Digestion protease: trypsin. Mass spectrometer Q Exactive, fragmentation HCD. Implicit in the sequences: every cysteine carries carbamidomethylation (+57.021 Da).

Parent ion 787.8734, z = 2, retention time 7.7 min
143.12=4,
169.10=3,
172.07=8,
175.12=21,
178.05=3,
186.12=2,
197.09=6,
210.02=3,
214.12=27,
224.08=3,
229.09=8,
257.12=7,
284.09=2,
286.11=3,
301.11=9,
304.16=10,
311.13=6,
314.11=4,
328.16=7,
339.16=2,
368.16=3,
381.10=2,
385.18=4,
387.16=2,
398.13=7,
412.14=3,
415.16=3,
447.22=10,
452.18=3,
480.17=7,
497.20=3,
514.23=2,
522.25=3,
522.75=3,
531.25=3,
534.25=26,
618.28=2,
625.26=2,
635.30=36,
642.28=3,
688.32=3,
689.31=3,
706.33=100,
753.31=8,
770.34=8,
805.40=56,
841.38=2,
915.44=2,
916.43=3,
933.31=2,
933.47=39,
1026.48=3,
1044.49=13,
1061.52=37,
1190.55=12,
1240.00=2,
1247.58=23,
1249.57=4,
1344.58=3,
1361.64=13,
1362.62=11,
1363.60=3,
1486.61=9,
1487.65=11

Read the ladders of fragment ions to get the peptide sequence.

Neutral mass 1573.732 Da (precursor m/z 787.8734, 2+).

y series, C-terminal residue first, counted from water plus a proton (19.018):
y1 175.12: +156.10 = R
y2 304.16: +129.04 = E
y3 447.22: +143.06 = E(+14.02)
y4 534.25: +87.03 = S
y5 635.30: +101.05 = T
y6 706.33: +71.03 = A
y7 805.40: +99.07 = V
y8 933.47: +128.07 = Q
y9 1061.52: +128.05 = Q
y10 1190.55: +129.03 = E
y11 1247.58: +57.03 = G
Going from the last y ion to the whole peptide (MH+): 327.16 = a gap, left open

Reading the b ions from the N-terminus, with a proton (1.007) as the start:
b2 214.12: +213.11 = a gap consistent with G + R, or N + V
b3 328.16: +114.04 = N
b4 385.18: +57.02 = G
b5 514.23: +129.05 = E
b6 642.28: +128.05 = Q
b7 770.34: +128.06 = Q

These singly charged ions give only part of the sequence: [213.11]NGEQQVATSE[Methyl]ER.

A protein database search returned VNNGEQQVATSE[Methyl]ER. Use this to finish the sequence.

The gap of 213.11 is VN, calculated 213.111.
Peptide mass: 1573.733 Da (calculated).

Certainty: 0.85
Annotated peaks:
- int. NG, 172.07
- y1, 175.12
- a2, 186.12
- b2-NH3, 197.09
- b2, 214.12
- int. NN, 229.09
- int. QQ, 257.12
- int. NNG, 286.11
- int. NGE, 301.11
- y2, 304.16
- b3-NH3, 311.13
- b3, 328.16
- b4-NH3, 368.16
- b4, 385.18
- int. NNGE, 415.16
- y3, 447.22
- b5-NH3, 497.20
- b5, 514.23
- y9-H2O++, 522.25
- y9-NH3++, 522.75
- y4, 534.25
- y5-NH3, 618.28
- b6-NH3, 625.26
- y5, 635.30
- b6, 642.28
- y6-H2O, 688.32
- y6-NH3, 689.31
- y6, 706.33
- b7-NH3, 753.31
- b7, 770.34
- y7, 805.40
- y8-H2O, 915.44
- y8-NH3, 916.43
- y8, 933.47
- y9-NH3, 1044.49
- y9, 1061.52
- y10, 1190.55
- y11, 1247.58